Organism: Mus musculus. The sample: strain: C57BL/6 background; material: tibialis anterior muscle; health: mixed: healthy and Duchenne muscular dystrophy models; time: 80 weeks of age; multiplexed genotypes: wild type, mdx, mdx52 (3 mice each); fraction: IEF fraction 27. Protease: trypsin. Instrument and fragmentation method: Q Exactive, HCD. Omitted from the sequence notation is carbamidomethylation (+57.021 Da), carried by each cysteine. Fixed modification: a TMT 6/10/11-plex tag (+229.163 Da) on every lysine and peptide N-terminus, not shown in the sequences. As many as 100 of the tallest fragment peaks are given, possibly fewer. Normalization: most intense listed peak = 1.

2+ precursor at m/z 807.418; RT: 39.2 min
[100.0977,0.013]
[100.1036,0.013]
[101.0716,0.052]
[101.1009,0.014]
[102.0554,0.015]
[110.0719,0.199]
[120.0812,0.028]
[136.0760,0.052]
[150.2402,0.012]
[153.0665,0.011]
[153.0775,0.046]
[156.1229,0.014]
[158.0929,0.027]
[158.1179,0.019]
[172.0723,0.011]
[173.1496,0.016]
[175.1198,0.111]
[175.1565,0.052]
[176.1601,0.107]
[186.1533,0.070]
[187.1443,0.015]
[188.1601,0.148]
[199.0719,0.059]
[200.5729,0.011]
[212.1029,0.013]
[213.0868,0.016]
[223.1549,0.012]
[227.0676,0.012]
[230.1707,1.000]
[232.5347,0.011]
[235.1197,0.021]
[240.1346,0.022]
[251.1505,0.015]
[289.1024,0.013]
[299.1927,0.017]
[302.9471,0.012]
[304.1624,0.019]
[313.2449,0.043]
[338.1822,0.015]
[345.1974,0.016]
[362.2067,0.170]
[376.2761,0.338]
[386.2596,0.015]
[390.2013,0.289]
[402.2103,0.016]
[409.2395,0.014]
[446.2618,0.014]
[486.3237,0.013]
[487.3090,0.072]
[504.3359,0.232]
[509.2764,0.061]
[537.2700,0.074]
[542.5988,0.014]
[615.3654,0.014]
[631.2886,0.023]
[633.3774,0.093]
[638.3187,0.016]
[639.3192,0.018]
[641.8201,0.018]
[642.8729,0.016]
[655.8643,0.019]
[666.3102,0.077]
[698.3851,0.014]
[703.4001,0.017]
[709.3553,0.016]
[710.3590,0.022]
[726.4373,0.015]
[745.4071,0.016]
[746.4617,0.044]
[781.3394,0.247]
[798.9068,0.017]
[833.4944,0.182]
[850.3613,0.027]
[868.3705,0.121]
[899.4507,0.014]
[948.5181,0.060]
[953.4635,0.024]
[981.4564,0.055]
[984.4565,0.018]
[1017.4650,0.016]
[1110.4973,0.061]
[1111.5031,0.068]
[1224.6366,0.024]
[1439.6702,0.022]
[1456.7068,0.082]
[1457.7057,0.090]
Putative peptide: CFEDSLEQK
P(correct): 0.99
Modified residues: only the fixed ones | Elemental formula: C64[13C]8H114N14[15N]2O23S | Share of listed intensity explained: 66% | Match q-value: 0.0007 | Protein's organism: Mus musculus | Precursor neutral mass: 1612.821 Da | Order taken from the database: none
Peak assignments: 376.2761: y1+, 504.3359: y2+, 633.3774: y3+, 746.4617: y4+, 833.4944: y5+, 948.5181: y6+, 1224.6366: y8+, 390.2013: b1+, 537.2700: b2+, 666.3102: b3+, 781.3394: b4+, 868.3705: b5+, 981.4564: b6+, 1110.4973: b7+, 486.3237: y2-H2O+, 487.3090: y2-NH3+, 615.3654: y3-H2O+, 850.3613: b5-H2O+, 362.2067: a1+, 509.2764: a2+, 638.3187: a3+, 953.4635: a6+, 798.9068: prec-NH3++, 101.0716: immonium Q, 102.0554: immonium E, 120.0812: immonium F, 230.1707: intact tag, 1111.5031: b7+ isotope